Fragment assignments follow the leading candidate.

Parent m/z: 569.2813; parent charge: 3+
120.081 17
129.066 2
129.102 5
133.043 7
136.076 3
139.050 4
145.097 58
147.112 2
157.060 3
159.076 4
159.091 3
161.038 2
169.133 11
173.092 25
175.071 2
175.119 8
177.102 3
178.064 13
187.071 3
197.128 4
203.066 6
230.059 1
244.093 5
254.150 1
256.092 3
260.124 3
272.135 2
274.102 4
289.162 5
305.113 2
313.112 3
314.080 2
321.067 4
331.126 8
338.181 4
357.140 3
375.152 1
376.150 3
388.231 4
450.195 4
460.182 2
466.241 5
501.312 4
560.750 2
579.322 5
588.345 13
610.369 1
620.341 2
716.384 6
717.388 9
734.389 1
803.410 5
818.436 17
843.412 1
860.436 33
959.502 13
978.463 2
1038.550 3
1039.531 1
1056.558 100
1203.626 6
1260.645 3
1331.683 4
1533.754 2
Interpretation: no reliable match
Neutral mass: 1704.822 Da

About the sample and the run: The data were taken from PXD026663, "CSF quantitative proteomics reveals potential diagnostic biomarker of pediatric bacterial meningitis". The specimen is from Homo sapiens. Sample details: material: cerebrospinal fluid. Digestion enzyme: trypsin. Instrument for these spectra: Q Exactive. Fragments with a clear isotope pattern were recalculated as singly charged ions.